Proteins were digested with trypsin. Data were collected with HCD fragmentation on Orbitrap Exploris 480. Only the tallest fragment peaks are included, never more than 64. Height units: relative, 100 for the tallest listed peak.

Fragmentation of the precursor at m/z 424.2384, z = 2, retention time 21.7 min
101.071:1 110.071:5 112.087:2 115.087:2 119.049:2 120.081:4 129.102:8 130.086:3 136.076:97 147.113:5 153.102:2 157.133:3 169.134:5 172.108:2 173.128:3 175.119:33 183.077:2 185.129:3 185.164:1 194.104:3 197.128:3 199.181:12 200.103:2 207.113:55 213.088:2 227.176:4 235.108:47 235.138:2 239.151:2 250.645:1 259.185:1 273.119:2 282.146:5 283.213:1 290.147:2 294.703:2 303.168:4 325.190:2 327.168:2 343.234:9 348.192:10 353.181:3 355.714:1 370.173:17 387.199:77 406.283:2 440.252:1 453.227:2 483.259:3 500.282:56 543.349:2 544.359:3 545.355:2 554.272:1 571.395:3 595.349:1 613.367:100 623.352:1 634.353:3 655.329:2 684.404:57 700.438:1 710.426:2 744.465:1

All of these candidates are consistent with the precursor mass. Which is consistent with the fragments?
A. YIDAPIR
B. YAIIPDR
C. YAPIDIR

The answer is B, YAIIPDR.

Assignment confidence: secure, 99%
Peak annotations: 112.087 immonium R-17, 136.076 immonium Y, 157.133 int. AI-28, 175.119 y1, 185.129 int. AI, 199.181 int. II-28, 207.113 a2, 213.088 int. PD, 227.176 int. II, 235.108 b2, 250.645 y4(2+), 273.119 y2-17, 290.147 y2, 348.192 b3, 370.173 y3-17, 387.199 y3, 483.259 y4-17, 500.282 y4, 613.367 y5, 684.404 y6